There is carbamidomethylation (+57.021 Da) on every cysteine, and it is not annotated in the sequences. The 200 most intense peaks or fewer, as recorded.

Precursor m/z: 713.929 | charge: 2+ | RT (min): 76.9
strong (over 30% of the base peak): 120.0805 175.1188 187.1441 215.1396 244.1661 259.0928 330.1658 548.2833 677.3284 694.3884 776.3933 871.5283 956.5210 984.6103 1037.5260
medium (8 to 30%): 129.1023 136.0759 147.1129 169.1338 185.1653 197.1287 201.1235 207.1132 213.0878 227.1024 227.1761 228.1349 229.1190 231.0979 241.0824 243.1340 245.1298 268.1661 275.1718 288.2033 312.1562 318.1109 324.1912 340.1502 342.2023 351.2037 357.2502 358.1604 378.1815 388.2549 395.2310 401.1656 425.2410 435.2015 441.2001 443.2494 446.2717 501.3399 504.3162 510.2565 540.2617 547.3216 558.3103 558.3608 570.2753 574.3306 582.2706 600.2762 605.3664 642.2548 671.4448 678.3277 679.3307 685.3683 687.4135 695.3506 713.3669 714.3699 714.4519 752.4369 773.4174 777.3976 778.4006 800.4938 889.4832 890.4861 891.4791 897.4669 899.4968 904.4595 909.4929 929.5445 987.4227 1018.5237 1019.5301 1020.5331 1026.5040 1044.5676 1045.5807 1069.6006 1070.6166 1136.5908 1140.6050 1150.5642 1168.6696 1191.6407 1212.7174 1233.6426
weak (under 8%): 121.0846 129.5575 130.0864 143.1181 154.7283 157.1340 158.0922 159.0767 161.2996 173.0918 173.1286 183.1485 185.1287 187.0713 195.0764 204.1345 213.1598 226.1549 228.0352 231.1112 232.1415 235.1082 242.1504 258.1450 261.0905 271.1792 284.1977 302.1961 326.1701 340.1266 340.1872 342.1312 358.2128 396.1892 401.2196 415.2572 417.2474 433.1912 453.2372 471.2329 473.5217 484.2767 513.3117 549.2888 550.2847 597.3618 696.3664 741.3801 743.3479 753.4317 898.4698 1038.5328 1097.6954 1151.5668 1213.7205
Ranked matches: {"TLDLLAELGILQK": 0.99}
Share of listed intensity explained: 23% | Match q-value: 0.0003
Ion assignments: 129.1023: y1-H2O+, 130.0864: y1-NH3+, 147.1129: y1+, 187.1441: a2+, 197.1287: b2-H2O+, 215.1396: b2+, 258.1450: y2-NH3+, 275.1718: y2+, 284.1977: internal LGI, 312.1562: b3-H2O+, 330.1658: b3+, 342.2023: internal LDL, 388.2549: y3+, 415.2572: a4+, 425.2410: b4-H2O+, 443.2494: b4+, 501.3399: y4+, 558.3608: y5+, 671.4448: y6+, 800.4938: y7+, 871.5283: y8+, 984.6103: y9+, 1097.6954: y10+, 1212.7174: y11+, 1213.7205: y11+ M+1
Another precursor seems to contribute: EEVLGFFTFLPK, 2+, precursor 713.89. Ions: 244.1661: y2+, 259.0928: b2+, 357.2502: y3+, 358.1604: b3+, 504.3162: y4+, 605.3664: y5+, 752.4369: y6+, 956.5210: y8+, 1168.6696: y10+

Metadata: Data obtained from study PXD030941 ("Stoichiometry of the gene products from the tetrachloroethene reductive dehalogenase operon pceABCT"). The peptides come from proteins digested with trypsin. Spectrometer: Orbitrap Exploris 480.